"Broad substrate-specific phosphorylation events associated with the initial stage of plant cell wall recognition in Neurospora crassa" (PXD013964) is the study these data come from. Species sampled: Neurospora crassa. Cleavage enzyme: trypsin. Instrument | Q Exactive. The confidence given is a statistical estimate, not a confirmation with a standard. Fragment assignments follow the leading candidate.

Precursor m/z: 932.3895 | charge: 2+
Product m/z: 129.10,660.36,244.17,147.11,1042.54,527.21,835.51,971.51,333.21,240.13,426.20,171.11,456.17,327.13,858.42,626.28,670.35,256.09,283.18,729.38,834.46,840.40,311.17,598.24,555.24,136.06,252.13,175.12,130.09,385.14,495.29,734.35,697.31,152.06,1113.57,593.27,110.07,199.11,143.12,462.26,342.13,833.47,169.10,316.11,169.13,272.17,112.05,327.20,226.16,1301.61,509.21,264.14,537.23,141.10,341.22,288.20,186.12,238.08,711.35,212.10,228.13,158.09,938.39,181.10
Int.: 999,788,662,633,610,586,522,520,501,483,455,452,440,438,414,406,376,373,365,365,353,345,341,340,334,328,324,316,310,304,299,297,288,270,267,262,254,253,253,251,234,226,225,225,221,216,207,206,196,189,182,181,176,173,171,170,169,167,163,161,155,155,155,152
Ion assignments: y1+ 147.11 | y3+ 333.21 | y4+ 462.26 | y6+ 660.36 | b2+ 171.11 | y1-H2O+ 129.10 | y1-NH3+ 130.09 | y7-H3PO4+ 729.38 | y8-H3PO4+ 858.42 | y8-H2O+ 938.39 | y9-H3PO4+ 971.51 | y10-H3PO4+ 1042.54 | b3-H3PO4+ 240.13 | b4-H3PO4+ 311.17 | b5-H3PO4+ 426.20 | b6-H3PO4+ 555.24 | b7-H3PO4+ 626.28 | b8-H3PO4+ 697.31 | a2+ 143.12 | int. ADE 316.11
Putative IDs:
- VAS(ph)ADEAALES(ph)PTESVK - secure, 99%
PTMs: phosphorylation on S3 and phosphorylation on S11
Mass error: +3.0 ppm
Share of listed intensity explained: 42%
Source protein: Uncharacterized protein (NCU02080, Q7SEY4)
Position in protein: 37-53
Precursor neutral mass: 1862.764 Da